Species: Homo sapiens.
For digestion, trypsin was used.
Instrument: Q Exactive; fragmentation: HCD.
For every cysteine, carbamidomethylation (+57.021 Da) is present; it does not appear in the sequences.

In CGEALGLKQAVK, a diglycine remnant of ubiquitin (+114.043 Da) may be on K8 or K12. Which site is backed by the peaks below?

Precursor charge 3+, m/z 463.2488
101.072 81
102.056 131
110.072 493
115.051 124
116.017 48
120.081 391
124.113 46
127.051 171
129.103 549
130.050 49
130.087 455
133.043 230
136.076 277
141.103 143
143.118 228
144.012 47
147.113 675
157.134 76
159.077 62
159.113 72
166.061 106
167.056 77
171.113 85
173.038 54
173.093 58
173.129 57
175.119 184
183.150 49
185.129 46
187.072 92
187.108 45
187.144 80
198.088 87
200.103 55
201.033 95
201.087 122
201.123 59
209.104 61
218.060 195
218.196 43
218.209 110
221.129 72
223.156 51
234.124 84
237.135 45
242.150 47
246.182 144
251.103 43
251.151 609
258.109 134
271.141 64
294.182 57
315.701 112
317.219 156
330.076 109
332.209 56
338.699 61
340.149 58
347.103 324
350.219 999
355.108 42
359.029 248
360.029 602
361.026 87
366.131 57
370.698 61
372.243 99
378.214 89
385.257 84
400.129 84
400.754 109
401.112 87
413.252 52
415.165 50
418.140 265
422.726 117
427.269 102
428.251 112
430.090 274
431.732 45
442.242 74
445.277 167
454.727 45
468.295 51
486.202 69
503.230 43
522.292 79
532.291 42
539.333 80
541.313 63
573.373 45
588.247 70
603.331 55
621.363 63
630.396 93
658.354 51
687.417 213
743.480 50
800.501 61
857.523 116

The modification is on K8: CGEALGLK(gg)QAVK. The ions y1 at 147.113, y3 at 317.219 and y4 at 445.277 fit K8 and not K12.

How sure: 0.99
Fragment assignments:
m/z 101.072: Q immonium
m/z 102.056: E immonium
m/z 129.103: y1-H2O
m/z 130.087: y1-NH3
m/z 133.043: a1
m/z 147.113: y1
m/z 159.113: y3^2
m/z 218.060: b2
m/z 242.150: internal ALG
m/z 246.182: y2
m/z 258.109: internal GEA
m/z 317.219: y3
m/z 347.103: b3
m/z 400.129: b4-H2O
m/z 400.754: y6^2
m/z 413.252: internal GLK(gg)
m/z 418.140: b4
m/z 427.269: y4-H2O
m/z 428.251: y4-NH3
m/z 442.242: internal K(gg)QA
m/z 445.277: y4
m/z 541.313: internal GLK(gg)Q
m/z 588.247: b6
m/z 687.417: y5
m/z 800.501: y6
m/z 857.523: y7